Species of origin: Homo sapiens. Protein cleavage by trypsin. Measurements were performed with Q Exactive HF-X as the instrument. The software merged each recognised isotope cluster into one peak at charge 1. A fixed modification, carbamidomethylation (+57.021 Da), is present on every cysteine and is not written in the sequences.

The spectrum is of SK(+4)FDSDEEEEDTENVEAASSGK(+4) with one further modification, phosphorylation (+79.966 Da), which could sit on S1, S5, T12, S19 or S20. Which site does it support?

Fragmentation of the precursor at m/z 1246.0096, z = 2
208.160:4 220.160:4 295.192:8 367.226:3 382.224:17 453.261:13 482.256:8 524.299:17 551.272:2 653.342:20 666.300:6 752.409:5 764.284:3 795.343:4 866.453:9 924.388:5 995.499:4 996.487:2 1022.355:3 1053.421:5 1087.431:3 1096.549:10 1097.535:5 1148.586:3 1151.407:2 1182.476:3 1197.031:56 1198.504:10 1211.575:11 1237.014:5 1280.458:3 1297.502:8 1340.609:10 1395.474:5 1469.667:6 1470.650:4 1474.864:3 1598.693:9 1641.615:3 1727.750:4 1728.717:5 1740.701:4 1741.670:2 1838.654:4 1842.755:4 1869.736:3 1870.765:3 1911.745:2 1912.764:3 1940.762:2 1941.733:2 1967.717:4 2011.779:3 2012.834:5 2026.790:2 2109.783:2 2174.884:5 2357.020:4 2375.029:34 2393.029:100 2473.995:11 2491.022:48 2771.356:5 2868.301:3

The assignment to S5 agrees with b2 at 220.160, b3 at 367.226 and b4 at 482.256, while the assignment to S1 does not. On the basis of y11 at 1096.549, y12 at 1211.575 and y13 at 1340.609, the site that fits is S5, not T12. With the modification on S5 there is a fit to y4 at 382.224, y6 at 524.299 and y7 at 653.342; with it on S19 there is not. The site is S5: SK(+4)FDS(ph)DEEEEDTENVEAASSGK(+4).

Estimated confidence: 0.99
What each peak is:
mz,ion
208.16,y2
220.16,b2
295.19,y3
367.23,b3
382.22,y4
453.26,y5
482.26,b4
524.30,y6
551.27,b5-H3PO4
653.34,y7
666.30,b6-H3PO4
752.41,y8
764.28,b6
795.34,b7-H3PO4
866.45,y9
924.39,b8-H3PO4
995.50,y10
1022.36,b8
1053.42,b9-H3PO4
1087.43,y20-H3PO4++
1096.55,y11
1151.41,b9
1182.48,b10-H3PO4
1197.03,prec-H3PO4++
1211.58,y12
1237.01,prec-H2O++
1280.46,b10
1297.50,b11-H3PO4
1340.61,y13
1395.47,b11
1469.67,y14
1598.69,y15
1641.62,b14-H3PO4
1727.75,y16
1740.70,b15-H3PO4
1838.65,b15
1842.76,y17
1869.74,b16-H3PO4
1940.76,b17-H3PO4
1967.72,b16
2026.79,y19-H3PO4
2109.78,b18
2491.02,prec